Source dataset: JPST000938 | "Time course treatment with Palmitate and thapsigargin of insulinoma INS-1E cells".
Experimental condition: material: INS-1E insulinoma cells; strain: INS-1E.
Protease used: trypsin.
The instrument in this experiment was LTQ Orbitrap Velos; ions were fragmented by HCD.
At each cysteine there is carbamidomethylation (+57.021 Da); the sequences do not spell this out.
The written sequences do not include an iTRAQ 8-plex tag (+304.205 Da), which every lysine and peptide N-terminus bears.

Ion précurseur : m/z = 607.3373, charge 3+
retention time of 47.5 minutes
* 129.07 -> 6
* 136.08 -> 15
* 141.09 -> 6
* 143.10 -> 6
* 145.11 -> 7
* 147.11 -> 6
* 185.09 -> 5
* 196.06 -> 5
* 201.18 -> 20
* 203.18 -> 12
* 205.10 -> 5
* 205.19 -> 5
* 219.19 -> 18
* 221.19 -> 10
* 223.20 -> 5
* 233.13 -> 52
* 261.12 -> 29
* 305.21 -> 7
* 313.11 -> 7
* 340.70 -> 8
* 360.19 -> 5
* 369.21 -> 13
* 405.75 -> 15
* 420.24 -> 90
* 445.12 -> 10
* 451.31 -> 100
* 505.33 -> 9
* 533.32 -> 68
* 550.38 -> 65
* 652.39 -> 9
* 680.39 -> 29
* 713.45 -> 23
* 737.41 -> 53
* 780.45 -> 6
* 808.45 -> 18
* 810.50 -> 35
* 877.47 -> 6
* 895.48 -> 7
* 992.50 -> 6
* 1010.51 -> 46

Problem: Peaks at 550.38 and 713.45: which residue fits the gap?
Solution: Gap of 163.07 observed, consistent with residue mass 163.06 for tyrosine (Y).

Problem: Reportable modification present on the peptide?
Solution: None.

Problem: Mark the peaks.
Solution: GA internal at 129.07 | immonium Y at 136.08 | FG internal at 205.10 | PY-CO internal at 233.13 | PY internal at 261.12 | whole tag at 305.21 | PYV internal at 360.19 | y4++ at 405.75 | b1 at 420.24 | y1 at 451.31 | a2 at 505.33 | b2 at 533.32 | y2 at 550.38 | a3 at 652.39 | b3 at 680.39 | y3 at 713.45 | b4 at 737.41 | a5 at 780.45 | b5 at 808.45 | y4 at 810.50 | b6-H2O at 877.47 | b6 at 895.48 | b7-H2O at 992.50 | b7 at 1010.51

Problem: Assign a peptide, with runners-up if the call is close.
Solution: DIFGASDPYVK
ID confidence: secure

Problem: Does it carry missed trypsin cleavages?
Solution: Missed cleavages: none.

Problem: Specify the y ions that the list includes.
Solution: y1, y2, y3 and y4.

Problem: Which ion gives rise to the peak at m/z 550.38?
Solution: Identity of m/z 550.38: y2 - the last 2 residues (VK), charge 1+.